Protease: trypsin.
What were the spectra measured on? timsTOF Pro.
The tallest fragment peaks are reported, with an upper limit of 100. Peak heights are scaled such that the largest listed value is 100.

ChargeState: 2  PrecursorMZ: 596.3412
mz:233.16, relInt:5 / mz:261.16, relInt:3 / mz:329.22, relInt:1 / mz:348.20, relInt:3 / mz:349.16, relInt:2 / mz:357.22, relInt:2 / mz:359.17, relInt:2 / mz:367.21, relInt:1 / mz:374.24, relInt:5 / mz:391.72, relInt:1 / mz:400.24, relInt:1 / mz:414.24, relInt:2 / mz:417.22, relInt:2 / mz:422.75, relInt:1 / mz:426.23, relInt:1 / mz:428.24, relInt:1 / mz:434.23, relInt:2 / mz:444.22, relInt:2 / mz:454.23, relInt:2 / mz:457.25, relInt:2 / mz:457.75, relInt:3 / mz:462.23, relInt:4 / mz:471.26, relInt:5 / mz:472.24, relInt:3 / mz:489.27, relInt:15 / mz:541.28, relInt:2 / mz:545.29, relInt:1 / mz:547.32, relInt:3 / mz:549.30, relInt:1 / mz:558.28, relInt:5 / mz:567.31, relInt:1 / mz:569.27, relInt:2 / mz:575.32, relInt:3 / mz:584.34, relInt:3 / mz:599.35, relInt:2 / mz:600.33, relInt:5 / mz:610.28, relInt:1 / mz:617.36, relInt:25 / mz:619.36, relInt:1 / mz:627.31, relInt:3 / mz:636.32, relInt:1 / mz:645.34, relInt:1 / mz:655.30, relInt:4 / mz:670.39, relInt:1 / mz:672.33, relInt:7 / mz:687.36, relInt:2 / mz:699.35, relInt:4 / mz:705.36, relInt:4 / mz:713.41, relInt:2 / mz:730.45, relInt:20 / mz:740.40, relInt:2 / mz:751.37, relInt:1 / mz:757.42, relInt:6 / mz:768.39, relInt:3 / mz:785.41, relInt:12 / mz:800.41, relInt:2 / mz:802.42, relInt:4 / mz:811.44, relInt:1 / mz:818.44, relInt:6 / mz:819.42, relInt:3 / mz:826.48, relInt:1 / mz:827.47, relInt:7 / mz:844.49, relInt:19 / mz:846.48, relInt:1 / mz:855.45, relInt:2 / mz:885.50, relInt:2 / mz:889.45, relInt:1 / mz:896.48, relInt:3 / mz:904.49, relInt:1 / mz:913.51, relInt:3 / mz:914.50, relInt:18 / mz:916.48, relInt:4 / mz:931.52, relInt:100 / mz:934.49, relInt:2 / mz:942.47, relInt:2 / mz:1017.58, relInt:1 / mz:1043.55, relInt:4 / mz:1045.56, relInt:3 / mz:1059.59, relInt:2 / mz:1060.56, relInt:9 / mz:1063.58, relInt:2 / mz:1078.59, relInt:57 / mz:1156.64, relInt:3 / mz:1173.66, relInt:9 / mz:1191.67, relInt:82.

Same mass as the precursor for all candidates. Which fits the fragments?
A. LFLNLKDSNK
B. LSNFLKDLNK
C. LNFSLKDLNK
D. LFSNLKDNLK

Answer: D
Matching the b and y ions to the spectrum gives 8 for A, 11 for B, 11 for C and 13 for D.

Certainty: confident, 99%
Peak identities: a2 = 233.16, b2 = 261.16, y3-NH3 = 357.22, y3 = 374.24, y7-NH3++ = 414.24, y7++ = 422.75, b4-H2O = 444.22, y8-H2O++ = 457.25, y8-NH3++ = 457.75, b4 = 462.23, y4-H2O = 471.26, y4-NH3 = 472.24, y4 = 489.27, a5 = 547.32, b5-NH3 = 558.28, b5 = 575.32, y5-H2O = 599.35, y5-NH3 = 600.33, y5 = 617.36, y6-NH3 = 713.41, y6 = 730.45, b7 = 818.44, y7-H2O = 826.48, y7-NH3 = 827.47, y7 = 844.49, y8-H2O = 913.51, y8-NH3 = 914.50, y8 = 931.52, b9 = 1045.56, y9 = 1078.59, precursor = 1191.67